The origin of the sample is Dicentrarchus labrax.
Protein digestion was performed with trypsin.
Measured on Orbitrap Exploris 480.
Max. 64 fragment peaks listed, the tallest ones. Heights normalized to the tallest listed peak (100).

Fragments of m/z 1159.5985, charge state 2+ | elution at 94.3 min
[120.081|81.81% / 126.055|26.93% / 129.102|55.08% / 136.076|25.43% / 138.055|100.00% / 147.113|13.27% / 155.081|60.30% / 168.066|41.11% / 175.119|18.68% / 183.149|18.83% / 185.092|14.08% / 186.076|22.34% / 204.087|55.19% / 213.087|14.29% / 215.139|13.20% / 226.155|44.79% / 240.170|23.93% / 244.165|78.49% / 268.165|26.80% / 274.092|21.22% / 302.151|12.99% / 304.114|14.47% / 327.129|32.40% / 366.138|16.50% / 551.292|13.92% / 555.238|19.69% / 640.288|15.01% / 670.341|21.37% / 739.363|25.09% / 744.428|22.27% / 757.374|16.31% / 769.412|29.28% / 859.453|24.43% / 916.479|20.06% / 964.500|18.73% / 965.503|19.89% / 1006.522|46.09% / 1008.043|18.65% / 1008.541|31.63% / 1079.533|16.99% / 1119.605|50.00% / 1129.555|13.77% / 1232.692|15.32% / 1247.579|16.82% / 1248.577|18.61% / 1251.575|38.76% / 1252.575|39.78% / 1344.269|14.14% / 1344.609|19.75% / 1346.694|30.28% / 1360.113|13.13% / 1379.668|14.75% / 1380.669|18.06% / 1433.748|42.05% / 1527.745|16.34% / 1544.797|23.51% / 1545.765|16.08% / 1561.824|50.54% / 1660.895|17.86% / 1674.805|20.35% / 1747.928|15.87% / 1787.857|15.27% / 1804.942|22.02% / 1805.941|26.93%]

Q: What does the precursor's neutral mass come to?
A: By the relation M = (m/z − 1.00728) × 2, M is 2317.182 Da.

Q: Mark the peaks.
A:
| m/z | ion |
|---|---|
| 120.081 | immonium F |
| 244.165 | y2 |
| 129.102 | y1-H2O |
| 1561.824 | y14 |
| 1119.605 | y10 |
| 1006.522 | y9 |
| 226.155 | y2-H2O |
| 1008.541 | y19^2+ iso1 |
| 1805.941 | y17 iso1 |
| 268.165 | internal PLG |
| 739.363 | b8-H2O |
| 859.453 | y8 |
| 1544.797 | y14-NH3 |
| 744.428 | y7 |
| 1804.942 | y17 |
| 1008.043 | y19^2+ |
| 1660.895 | y15 |
| 757.374 | b8 |
| 1747.928 | y16 |
| 1232.692 | y11 |
| 640.288 | b7-H2O |
| 304.114 | b3 |
| 147.113 | y1 |

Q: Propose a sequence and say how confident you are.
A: TDSPLGSVQSNIIFDATNTLPK
Confidence: firm, 99%

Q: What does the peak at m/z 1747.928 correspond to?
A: m/z 1747.928 is y16: the last 16 residues (SVQSNIIFDATNTLPK), charge 1+.

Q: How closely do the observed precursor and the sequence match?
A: Taking 1159.5974 as the calculated m/z, the error equals +1.0 ppm.